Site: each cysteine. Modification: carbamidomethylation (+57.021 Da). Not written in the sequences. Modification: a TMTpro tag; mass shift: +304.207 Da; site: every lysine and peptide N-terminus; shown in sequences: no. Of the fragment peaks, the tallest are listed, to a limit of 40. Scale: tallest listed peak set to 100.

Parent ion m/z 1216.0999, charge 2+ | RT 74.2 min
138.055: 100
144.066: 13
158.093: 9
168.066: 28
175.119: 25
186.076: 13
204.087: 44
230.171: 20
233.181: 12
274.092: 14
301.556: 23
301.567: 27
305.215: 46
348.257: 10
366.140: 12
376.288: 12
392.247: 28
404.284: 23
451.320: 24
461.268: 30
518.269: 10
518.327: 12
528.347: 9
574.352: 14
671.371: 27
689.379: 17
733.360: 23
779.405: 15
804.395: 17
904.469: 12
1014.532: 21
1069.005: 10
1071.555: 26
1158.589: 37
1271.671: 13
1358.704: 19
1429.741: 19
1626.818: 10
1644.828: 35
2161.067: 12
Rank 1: SS[+79.9663]IDSQASLSGPLAGSAAGSGAR - very likely
PTMs: phosphorylation on S2
Formula: C90[13C]7H165N28[15N]2O40P
Calculated monoisotopic mass: 2430.1713 Da
Precursor error: +5.8 ppm
Share of listed intensity explained: 49%
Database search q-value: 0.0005
Source protein: Coiled-coil domain-containing protein 85C (Ccdc85c, E9Q6B2)
Position in protein: 179-201
Stretches of unproven order: S2-D4, P12-L13, G15-A17, A18-A22
Fragment matches: y1-NH3+ at 158.093 | y1+ at 175.119 | cleaved tag at 305.215 | b1+ at 392.247 | b2-H3PO4+ at 461.268 | y6+ at 518.269 | b3-H3PO4+ at 574.352 | b4-H3PO4+ at 689.379 | y9+ at 733.360 | y18++ at 779.405 | y10+ at 804.395 | b6-H3PO4+ at 904.469 | y12+ at 1014.532 | y13+ at 1071.555 | y14+ at 1158.589 | y15+ at 1271.671 | y16+ at 1358.704 | y17+ at 1429.741 | y19-H2O+ at 1626.818 | y19+ at 1644.828

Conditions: The sample under study is from Mus musculus. Recorded for this sample: material: brain. Cleaved with trypsin. MS instrument: Q Exactive HF | fragmentation: HCD.